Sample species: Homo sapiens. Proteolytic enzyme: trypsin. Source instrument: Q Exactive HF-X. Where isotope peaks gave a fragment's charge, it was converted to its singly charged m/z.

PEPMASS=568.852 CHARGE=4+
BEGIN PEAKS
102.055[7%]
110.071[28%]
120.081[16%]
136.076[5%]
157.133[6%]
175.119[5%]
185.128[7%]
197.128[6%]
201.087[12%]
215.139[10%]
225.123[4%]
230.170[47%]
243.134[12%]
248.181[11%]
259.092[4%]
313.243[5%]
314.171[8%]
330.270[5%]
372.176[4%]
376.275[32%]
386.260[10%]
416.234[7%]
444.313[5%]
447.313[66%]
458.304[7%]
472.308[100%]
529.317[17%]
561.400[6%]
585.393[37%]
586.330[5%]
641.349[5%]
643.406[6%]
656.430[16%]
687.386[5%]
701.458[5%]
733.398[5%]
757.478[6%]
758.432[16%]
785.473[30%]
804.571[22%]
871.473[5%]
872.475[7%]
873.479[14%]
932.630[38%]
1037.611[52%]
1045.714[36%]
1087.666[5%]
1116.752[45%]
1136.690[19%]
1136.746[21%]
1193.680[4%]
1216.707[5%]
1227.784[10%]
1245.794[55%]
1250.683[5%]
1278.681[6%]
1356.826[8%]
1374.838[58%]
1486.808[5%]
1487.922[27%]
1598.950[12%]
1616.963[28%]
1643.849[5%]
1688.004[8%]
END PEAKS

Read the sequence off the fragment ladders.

Precursor at m/z 568.852 and 4+, hence neutral mass 2271.379 Da.

We read the y series from the C-terminus, starting from water plus a proton (19.018):
y1 376.275: +357.257 = K(+229.16)
y2 447.313: +71.038 = A
y3 804.571: +357.258 = K(+229.16)
y4 932.630: +128.059 = Q
y5 1045.714: +113.084 = L/I
y6 1116.752: +71.038 = A
y7 1245.794: +129.042 = E
y8 1374.838: +129.044 = E
y9 1487.922: +113.084 = L/I
y10 1616.963: +129.041 = E
y11 1688.004: +71.041 = A
Going from the last y ion to the whole peptide (MH+): 584.38 = an unassigned stretch

The b series goes from the N-terminus, and its starting value is a proton (1.007):
b2 472.308: +471.301 = a gap consistent with K(+229.16) + N
b3 585.393: +113.085 = L/I
b4 656.430: +71.037 = A
b5 785.473: +129.043 = E

Partial sequence: {471.301}LAELEEALQK[TMT6plex]AK[TMT6plex]. L = Leu or Ile.

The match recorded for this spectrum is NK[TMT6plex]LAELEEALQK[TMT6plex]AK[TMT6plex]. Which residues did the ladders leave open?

NK[TMT6plex] weighs 471.301, for the gap of 471.301.
Peptide mass: 2271.377 Da (calculated).

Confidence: 0.98
What each peak is:
m/z 472.308: b2
m/z 447.313: y2
m/z 1374.838: y8
m/z 1245.794: y7
m/z 230.170: cleaved tag
m/z 1116.752: y6
m/z 932.630: y4
m/z 585.393: b3
m/z 1045.714: y5
m/z 376.275: y1
m/z 785.473: b5
m/z 1616.963: y10
m/z 1487.922: y9
m/z 804.571: y3
m/z 1136.690: p^2+
m/z 656.430: b4
m/z 1598.950: y10-H2O
m/z 201.087: int AE
m/z 243.134: int EL
m/z 215.139: int EL-CO
m/z 1227.784: y7-H2O
m/z 1688.004: y11
m/z 314.171: int LAE
m/z 1356.826: y8-H2O
m/z 102.055: E immonium
m/z 185.128: int LA
m/z 458.304: y4-NH3^2+
m/z 157.133: int LA-CO
m/z 757.478: a5
m/z 444.313: a2
m/z 225.123: int EL-H2O
m/z 259.092: int EE
m/z 372.176: int ELE